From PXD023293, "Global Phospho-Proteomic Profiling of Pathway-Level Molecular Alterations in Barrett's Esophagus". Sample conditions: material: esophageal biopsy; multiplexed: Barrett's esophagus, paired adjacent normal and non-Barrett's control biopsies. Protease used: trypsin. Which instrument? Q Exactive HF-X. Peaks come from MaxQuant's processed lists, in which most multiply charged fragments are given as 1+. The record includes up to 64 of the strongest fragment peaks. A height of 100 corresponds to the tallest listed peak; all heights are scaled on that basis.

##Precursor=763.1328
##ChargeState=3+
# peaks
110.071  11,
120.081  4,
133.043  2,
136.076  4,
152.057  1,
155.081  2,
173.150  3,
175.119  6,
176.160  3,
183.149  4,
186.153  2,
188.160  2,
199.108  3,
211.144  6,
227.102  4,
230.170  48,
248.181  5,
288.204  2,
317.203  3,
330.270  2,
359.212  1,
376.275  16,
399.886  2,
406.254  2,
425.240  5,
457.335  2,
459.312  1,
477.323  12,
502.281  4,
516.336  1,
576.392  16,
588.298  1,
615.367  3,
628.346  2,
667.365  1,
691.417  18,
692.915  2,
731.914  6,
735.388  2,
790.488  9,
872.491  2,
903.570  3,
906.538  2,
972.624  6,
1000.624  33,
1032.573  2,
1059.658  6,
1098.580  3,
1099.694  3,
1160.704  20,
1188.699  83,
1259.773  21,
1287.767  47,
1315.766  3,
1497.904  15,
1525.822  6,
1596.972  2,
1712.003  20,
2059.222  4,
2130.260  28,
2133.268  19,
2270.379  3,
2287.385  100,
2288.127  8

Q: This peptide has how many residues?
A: Residue count: 15.

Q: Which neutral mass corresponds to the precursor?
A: Neutral mass: 2286.377 Da; formula: (m/z − 1.00728) × 3.

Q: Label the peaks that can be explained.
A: 376.28 -> y(1), 477.32 -> y(2), 576.39 -> y(3), 691.42 -> y(4), 790.49 -> y(5), 903.57 -> y(6), 1000.62 -> y(7), 1099.69 -> y(8), 1315.77 -> y(10), 317.20 -> b(1), 502.28 -> b(3), 615.37 -> b(4), 972.62 -> b(5), 1059.66 -> b(6), 1188.70 -> b(7), 1287.77 -> b(8), 692.92 -> b(9)++, 1497.90 -> b(10), 1596.97 -> b(11), 1712.00 -> b(12), 459.31 -> y(2)-H2O, 1160.70 -> a(7), 1259.77 -> a(8), 2287.39 -> precursor, 183.15 -> int(PL-CO), 211.14 -> int(PL), 425.24 -> int(PLVD), 230.17 -> tag ion

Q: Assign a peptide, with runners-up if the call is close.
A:
  [TMT6plex]-SGQIK[TMT6plex]SEVPLVDVTK[TMT6plex] | very strong